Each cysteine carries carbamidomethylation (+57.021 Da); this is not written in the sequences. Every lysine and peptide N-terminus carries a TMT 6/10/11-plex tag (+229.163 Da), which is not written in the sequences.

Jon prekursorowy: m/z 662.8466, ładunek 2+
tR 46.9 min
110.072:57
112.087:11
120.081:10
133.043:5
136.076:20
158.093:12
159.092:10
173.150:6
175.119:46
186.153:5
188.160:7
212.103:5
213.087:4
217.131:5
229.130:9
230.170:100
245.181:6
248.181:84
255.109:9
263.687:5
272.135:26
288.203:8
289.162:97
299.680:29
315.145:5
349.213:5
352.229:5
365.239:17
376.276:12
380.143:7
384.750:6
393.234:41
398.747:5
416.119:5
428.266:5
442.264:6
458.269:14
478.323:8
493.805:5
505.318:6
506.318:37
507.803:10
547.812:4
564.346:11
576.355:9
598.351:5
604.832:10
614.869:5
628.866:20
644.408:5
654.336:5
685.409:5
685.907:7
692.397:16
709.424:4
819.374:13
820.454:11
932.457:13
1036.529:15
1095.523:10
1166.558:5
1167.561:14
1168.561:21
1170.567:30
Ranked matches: {"YIWQTDNR": "99%"}
Chemical formula: C57[13C]4H90N15[15N]O17
Calculated monoisotopic mass: 1323.6774 Da
Backbone bonds with an ion: 6 of 7
Observed mass: 1323.679 Da
Marked peaks: imm R-NH3 at 112.087, imm Y at 136.076, y1-NH3 at 158.093, imm W at 159.092, y1 at 175.119, intact tag at 230.170, y2-NH3 at 272.135, y2 at 289.162, a1 at 365.239, b1 at 393.234, a2 at 478.323, b2 at 506.318, p-NH3++ at 654.336, b3 at 692.397, y6 at 819.374, b4 at 820.454, y7 at 932.457, b6 at 1036.529

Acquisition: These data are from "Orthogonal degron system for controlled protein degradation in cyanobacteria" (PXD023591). The sample was obtained from Synechococcus elongatus PCC 7942 = FACHB-805. Conditions of this sample: strain: PCC 7942; method: TMT labelling, nanoLC-MS/MS Q Exactive HF-X, HCD DDA; mixed conditions: uninduced, 2 h induced, 4 h induced degron system (3 replicates each). Digestion: trypsin.